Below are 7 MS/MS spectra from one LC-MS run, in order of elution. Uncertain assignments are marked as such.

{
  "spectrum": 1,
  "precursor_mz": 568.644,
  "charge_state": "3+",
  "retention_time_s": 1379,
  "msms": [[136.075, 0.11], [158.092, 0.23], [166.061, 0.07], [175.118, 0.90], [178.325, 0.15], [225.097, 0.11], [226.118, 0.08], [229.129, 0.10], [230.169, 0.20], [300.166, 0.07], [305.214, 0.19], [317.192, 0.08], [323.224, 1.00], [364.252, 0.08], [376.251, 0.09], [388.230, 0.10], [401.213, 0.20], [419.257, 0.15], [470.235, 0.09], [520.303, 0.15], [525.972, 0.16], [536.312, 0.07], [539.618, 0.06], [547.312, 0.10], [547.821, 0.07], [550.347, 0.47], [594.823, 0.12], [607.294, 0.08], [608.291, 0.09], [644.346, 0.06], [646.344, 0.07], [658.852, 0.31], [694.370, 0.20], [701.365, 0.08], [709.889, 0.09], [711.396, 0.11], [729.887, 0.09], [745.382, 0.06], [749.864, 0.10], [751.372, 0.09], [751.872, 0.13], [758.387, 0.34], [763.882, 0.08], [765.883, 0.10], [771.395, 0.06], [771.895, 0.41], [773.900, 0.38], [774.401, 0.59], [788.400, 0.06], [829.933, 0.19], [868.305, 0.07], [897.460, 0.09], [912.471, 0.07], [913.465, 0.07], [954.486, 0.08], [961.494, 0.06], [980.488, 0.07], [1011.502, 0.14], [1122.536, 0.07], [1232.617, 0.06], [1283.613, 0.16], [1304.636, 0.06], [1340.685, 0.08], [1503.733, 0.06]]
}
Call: no reliable match
Neutral mass: 1702.910 Da

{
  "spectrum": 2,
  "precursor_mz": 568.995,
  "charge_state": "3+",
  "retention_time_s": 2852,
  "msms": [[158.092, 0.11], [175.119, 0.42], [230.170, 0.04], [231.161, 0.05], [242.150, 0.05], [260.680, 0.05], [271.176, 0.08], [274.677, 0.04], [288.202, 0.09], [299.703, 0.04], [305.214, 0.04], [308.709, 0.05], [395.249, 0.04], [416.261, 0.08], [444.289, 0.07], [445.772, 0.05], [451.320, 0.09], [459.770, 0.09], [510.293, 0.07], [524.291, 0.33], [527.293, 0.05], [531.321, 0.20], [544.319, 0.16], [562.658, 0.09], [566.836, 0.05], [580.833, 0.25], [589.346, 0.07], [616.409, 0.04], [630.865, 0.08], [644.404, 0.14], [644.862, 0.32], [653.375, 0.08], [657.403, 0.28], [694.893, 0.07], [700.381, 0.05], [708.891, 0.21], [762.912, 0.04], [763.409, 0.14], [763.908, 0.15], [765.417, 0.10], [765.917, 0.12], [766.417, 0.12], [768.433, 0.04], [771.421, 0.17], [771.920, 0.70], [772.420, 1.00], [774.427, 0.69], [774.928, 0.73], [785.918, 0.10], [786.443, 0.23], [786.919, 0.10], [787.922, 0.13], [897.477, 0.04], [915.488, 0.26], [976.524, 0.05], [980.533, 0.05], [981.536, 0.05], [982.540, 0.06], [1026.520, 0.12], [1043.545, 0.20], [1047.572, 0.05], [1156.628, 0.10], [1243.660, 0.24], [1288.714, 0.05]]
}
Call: (tmtpro)-RSIQEELQQLR with an M+1 precursor
How sure: 99%
Mods: a TMTpro tag on the N-terminus; Protein: Plectin (PLEC, Q15149); Species: Homo sapiens; Neutral mass: 1703.963 Da (M+1 peak); Order not fixed by the main ion series: none
Labelled peaks: y1 at 175.119, y2 at 288.202, y3 at 416.261, y4 at 544.319, y5 at 657.403, y6 at 786.443, y7 at 915.488, y8 at 1043.545, y9 at 1156.628, y10 at 1243.660, b1(2+) at 231.161, b2(2+) at 274.677, b4(2+) at 395.249, b5(2+) at 459.770, b6 at 1047.572, b6(2+) at 524.291, b7(2+) at 580.833, b8 at 1288.714, b8(2+) at 644.862, b9(2+) at 708.891, y1-17 at 158.092, y2-17 at 271.176, y4-17 at 527.293, y6-18 at 768.433, y7-18 at 897.477, y8-17 at 1026.520, b2-17 at 531.321, b3-17 at 644.404, b9-17(2+) at 700.381, precursor-18(3+) at 562.658, internal IQ at 242.150, whole tag at 305.214

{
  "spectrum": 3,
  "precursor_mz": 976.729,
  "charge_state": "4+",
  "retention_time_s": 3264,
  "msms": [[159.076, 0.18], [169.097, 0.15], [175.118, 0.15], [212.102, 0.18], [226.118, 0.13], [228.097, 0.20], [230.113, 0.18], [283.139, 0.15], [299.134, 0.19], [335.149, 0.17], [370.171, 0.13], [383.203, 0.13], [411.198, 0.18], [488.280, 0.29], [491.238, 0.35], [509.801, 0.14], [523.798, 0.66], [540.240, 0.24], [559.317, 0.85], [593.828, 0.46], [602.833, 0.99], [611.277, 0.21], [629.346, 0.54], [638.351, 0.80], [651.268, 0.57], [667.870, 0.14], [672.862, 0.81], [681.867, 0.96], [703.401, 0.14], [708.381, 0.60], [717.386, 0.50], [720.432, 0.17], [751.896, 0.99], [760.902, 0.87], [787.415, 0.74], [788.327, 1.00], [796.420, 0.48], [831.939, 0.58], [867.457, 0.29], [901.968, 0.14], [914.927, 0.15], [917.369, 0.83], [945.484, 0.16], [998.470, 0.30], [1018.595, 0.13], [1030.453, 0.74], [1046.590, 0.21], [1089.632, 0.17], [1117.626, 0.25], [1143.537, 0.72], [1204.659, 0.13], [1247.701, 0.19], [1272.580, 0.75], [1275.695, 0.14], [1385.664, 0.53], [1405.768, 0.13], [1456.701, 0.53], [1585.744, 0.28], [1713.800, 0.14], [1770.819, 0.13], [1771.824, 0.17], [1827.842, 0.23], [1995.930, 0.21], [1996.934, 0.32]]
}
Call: (tmtpro)-RSTAPSAAASASASAAASSPAGGGAEALELLEHC(cam)GVC(cam)R with an M+1 precursor
How sure: 99%
Mods: a TMTpro tag on the N-terminus, carbamidomethylation on C34 and carbamidomethylation on C37; Protein: Transcription intermediary factor 1-beta (TRIM28, Q13263); Species: Homo sapiens; Neutral mass: 3902.887 Da (M+1 peak); Order not fixed by the main ion series: R1-A4, P5-A7, P20-A21, G24-A25, G35-V36
Labelled peaks: y1 at 175.118, y2 at 335.149, y4 at 491.238, y5 at 651.268, y6 at 788.327, y7 at 917.369, y8 at 1030.453, y9 at 1143.537, y10 at 1272.580, y11 at 1385.664, y12 at 1456.701, y13 at 1585.744, y15 at 1713.800, y16 at 1770.819, y17 at 1827.842, y19 at 1995.930, y19(2+) at 998.470, b4 at 720.432, b7(2+) at 488.280, b8 at 1046.590, b8(2+) at 523.798, b9 at 1117.626, b9(2+) at 559.317, b10 at 1204.659, b10(2+) at 602.833, b11 at 1275.695, b11(2+) at 638.351, b12(2+) at 681.867, b13(2+) at 717.386, b14(2+) at 760.902, b15(2+) at 796.420, b16(2+) at 831.939, b17(2+) at 867.457, b4-17 at 703.401, b10-18(2+) at 593.828, b11-18(2+) at 629.346, b12-18(2+) at 672.862, b13-18(2+) at 708.381, b14-18(2+) at 751.896, b15-18(2+) at 787.415, b18-18(2+) at 901.968, b19-18(2+) at 945.484, a8 at 1018.595, a9 at 1089.632, a11 at 1247.701, internal SA at 159.076, internal AP at 169.097, internal SAA-18 at 212.102, internal PAG at 226.118, internal SAA at 230.113, internal PAGG at 283.139, internal PAGGGA at 411.198, y16 M+1 at 1771.824, y19 M+1 at 1996.934

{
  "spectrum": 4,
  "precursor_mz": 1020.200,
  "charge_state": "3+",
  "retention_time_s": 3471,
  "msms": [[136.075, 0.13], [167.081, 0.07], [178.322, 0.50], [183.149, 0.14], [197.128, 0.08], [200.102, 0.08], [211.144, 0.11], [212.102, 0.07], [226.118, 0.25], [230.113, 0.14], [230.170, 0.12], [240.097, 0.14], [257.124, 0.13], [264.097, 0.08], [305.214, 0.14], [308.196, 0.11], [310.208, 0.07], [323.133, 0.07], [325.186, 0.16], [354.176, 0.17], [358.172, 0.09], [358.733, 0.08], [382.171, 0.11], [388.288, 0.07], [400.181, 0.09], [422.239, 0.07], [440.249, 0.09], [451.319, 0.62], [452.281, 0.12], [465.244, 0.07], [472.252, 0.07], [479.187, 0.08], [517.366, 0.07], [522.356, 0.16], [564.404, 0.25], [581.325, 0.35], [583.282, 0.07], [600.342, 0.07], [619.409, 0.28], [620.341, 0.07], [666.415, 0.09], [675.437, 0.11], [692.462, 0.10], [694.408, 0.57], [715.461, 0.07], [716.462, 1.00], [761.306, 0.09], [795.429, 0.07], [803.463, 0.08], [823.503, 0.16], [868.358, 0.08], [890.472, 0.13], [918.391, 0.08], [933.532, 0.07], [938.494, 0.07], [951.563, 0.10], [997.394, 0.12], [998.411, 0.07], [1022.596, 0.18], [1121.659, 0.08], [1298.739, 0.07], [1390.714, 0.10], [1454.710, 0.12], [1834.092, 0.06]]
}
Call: NPSTNFQEPVQPLTQQQVAQMQLK(tmtpro)
How sure: 90%
Mods: a TMTpro tag on K24; Protein: Spermidine synthase (SRM, P19623); Species: Homo sapiens; Neutral mass: 3057.578 Da; Order not fixed by the main ion series: N1-P2, S3-T4, N5-E8, P9-Q17
Labelled peaks: y1 at 451.319, y2 at 564.404, y3 at 692.462, y4 at 823.503, y5 at 951.563, y6 at 1022.596, y7 at 1121.659, b2 at 212.102, b4 at 400.181, b8 at 918.391, y3-17 at 675.437, y11-17(2+) at 795.429, b4-18 at 382.171, b9-17 at 998.411, internal PVQ at 325.186, internal TQQ at 358.172, internal PVQP at 422.239, internal QPLT at 440.249, whole tag at 305.214

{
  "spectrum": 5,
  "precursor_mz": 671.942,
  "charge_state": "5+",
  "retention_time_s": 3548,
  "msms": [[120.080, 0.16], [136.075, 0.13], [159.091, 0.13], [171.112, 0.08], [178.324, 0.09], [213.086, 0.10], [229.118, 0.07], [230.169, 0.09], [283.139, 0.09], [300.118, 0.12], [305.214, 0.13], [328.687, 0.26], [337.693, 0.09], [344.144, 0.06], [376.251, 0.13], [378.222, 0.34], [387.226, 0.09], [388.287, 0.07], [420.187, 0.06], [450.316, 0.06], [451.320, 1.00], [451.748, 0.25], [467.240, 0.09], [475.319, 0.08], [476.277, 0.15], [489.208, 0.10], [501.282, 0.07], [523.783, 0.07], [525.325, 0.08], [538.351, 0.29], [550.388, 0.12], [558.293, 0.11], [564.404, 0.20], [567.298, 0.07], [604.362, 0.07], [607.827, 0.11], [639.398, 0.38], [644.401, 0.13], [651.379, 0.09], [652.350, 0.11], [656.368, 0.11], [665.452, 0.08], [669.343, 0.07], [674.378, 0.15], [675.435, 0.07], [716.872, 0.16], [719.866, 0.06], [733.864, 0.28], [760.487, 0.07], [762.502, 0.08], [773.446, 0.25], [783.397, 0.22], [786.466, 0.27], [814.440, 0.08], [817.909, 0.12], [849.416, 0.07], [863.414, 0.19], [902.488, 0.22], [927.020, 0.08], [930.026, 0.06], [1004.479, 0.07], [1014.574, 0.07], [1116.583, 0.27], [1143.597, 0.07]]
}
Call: (tmtpro)-AFQYVETHGEVC(cam)PANWTPDSPTIK(tmtpro)
How sure: 99%
Mods: a TMTpro tag on the N-terminus, carbamidomethylation on C12 and a TMTpro tag on K24; Protein: Thioredoxin-dependent peroxide reductase, mitochondrial (PRDX3, P30048); Species: Homo sapiens; Neutral mass: 3354.674 Da; Order not fixed by the main ion series: F2-Q3, V5-T7, H8-G9, P13-N15, W16-S20
Labelled peaks: y1 at 451.320, y2 at 564.404, y3 at 665.452, y4 at 762.502, b1 at 376.251, b3 at 651.379, b4 at 814.440, b7 at 1143.597, b9(2+) at 669.343, b10(2+) at 733.864, b11(2+) at 783.397, b12(2+) at 863.414, b15(2+) at 1004.479, internal PAN at 283.139, internal PDS at 300.118, immonium F at 120.080, immonium Y at 136.075, immonium W at 159.091, whole tag at 305.214

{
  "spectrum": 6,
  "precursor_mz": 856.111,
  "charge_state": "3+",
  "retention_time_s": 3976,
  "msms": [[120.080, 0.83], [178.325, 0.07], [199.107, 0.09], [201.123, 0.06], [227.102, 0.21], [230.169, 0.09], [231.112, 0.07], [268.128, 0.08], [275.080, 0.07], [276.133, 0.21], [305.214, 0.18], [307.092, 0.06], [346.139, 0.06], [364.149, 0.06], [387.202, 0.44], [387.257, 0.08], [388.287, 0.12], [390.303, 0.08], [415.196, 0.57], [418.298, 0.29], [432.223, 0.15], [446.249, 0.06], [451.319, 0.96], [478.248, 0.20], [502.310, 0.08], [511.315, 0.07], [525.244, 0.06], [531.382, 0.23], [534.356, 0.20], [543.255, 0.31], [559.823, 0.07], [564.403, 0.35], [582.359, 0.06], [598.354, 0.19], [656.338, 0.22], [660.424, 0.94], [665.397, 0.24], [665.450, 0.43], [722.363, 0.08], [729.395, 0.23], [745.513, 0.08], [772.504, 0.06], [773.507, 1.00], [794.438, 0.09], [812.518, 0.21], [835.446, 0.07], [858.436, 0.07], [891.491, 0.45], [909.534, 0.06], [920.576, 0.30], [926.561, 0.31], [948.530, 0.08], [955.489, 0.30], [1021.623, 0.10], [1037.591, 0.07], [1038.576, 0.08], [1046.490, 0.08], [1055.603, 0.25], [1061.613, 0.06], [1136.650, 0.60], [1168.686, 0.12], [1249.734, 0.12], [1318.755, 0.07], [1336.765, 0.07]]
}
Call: (tmtpro)-LLELFTDLSC(cam)NPEMM(ox)K(tmtpro) with an M+1 precursor
How sure: 75%
Next best: (tmtpro)-LLELFTDLSC(cam)NPEM(ox)MK(tmtpro) with an M+1 precursor, probability 20%
Protein: BRO1 domain-containing protein BROX (BROX, Q5VW32); Species: Homo sapiens; Neutral mass: 2565.311 Da (M+1 peak)
Labelled peaks for the first candidate: y1 at 451.319, y2 at 598.354, y3 at 729.395, y4 at 858.436, y5 at 955.489, y5(2+) at 478.248, b1 at 418.298, b2 at 531.382, b3 at 660.424, b4 at 773.507, b5 at 920.576, b6 at 1021.623, b7 at 1136.650, b8 at 1249.734, b9 at 1336.765, y2-64 at 534.356, y3-64 at 665.397, y4-64 at 794.438, y5-64 at 891.491, y5-64(2+) at 446.249, b9-18 at 1318.755, a1 at 390.303, a4 at 745.513, internal PE-28 at 199.107, internal LS at 201.123, internal PE at 227.102, internal C(cam)N at 275.080, internal FTD-18 at 346.139, internal FTD at 364.149, immonium F at 120.080, whole tag at 305.214

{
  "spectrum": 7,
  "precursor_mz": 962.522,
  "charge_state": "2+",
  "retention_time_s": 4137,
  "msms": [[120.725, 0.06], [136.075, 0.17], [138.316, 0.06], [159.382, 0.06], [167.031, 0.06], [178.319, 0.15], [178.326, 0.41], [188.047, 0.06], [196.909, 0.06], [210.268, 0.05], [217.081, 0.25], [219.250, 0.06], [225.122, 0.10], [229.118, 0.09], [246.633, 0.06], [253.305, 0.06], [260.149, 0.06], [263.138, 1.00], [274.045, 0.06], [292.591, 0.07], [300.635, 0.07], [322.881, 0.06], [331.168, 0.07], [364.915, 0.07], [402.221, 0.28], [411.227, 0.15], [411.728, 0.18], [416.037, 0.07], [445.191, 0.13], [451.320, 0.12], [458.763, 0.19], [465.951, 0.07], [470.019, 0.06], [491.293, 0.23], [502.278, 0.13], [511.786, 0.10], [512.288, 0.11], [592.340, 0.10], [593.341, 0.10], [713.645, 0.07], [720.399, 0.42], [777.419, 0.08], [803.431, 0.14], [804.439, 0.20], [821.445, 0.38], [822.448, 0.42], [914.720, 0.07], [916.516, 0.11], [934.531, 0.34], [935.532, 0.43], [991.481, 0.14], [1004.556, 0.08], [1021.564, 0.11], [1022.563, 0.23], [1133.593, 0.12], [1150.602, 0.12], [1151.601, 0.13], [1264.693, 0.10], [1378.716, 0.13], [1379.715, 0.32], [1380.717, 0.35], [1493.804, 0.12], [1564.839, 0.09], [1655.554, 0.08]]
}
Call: (tmtpro)-WTQTLSELDLAVPF
How sure: 99%
Mods: a TMTpro tag on the N-terminus; Protein: Nuclear migration protein nudC (NUDC, Q9Y266); Species: Homo sapiens; Neutral mass: 1923.029 Da; Termini: one end was not made by the enzyme; Order not fixed by the main ion series: L8-D9, L10-V12, P13-F14
Labelled peaks: y2 at 263.138, b1 at 491.293, b2 at 592.340, b3 at 720.399, b4 at 821.445, b5 at 934.531, b6 at 1021.564, b7 at 1150.602, b9 at 1378.716, b4-18 at 803.431, b5-18 at 916.516, internal SELD at 445.191, b7 M+1 at 1151.601

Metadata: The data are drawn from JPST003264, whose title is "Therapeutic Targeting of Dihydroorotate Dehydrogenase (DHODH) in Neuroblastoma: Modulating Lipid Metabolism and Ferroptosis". The biological material was derived from Homo sapiens. Cells lysed in SDC/SLS phase-transfer buffer, reduced, alkylated, Lys-C/trypsin digested, TMTpro 18-plex labelled, pooled, high-pH reversed-phase fractionated into 8 fractions; nano-LC C18 50 min gradient, Orbitrap Fusion Lumos DDA HCD MS2. Recorded for this sample: strain: SK-N-BE(2)C; material: cells; medium: DMEM with 10% fetal bovine serum; mixed conditions: Regorafenib vs DMSO vehicle, DHODH shRNA knockdown vs LacZ control; fraction: fraction 7. The digesting enzyme was trypsin. Fragmentation by HCD; spectra measured on Orbitrap Fusion Lumos.